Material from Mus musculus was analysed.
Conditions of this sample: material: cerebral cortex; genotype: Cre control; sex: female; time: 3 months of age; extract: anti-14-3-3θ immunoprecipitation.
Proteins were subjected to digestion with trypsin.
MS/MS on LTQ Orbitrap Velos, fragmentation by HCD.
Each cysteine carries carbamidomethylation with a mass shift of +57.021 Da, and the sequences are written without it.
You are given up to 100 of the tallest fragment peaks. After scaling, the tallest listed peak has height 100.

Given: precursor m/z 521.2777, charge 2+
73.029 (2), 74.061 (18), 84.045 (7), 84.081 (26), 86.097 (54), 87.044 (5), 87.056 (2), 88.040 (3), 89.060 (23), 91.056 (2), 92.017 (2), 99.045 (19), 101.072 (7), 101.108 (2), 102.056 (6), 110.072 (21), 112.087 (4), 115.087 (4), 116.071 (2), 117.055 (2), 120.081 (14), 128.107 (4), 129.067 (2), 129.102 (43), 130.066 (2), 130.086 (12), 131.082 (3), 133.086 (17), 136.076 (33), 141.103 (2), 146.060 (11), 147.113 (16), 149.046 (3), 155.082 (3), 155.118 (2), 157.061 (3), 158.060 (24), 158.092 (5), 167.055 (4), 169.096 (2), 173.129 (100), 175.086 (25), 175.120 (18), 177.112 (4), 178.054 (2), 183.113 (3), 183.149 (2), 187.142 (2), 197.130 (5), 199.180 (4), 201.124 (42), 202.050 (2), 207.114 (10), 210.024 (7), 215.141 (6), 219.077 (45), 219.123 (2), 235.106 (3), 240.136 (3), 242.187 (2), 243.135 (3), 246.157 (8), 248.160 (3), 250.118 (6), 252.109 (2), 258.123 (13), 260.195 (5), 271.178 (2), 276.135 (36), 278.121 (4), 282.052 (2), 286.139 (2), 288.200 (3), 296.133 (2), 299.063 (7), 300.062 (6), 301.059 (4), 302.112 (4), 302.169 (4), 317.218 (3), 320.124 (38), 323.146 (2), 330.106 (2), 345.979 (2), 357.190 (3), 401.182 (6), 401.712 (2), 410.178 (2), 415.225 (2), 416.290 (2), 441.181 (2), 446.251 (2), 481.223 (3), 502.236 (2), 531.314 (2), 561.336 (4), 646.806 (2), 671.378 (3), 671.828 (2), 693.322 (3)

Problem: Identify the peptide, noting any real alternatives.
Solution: SAHNAPGFLK [very likely]

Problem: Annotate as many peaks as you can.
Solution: 86.10 = immonium L/I | 129.10 = y1-H2O | 84.08 = immonium K-NH3 | 110.07 = immonium H | 147.11 = y1 | 120.08 = immonium F | 130.09 = y1-NH3 | 260.20 = y2 | 561.34 = y5 | 278.12 = b3-H2O | 131.08 = a2 | 481.22 = b5 | 87.06 = immonium N | 101.11 = immonium K | 410.18 = b4 | 242.19 = y2-H2O | 296.13 = b3

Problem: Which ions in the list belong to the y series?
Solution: y1, y2 and y5.

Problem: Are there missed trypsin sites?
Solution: None.

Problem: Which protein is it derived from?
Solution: Sorbin and SH3 domain-containing protein 2 (Sorbs2, Q3UTJ2), residues 522 to 531.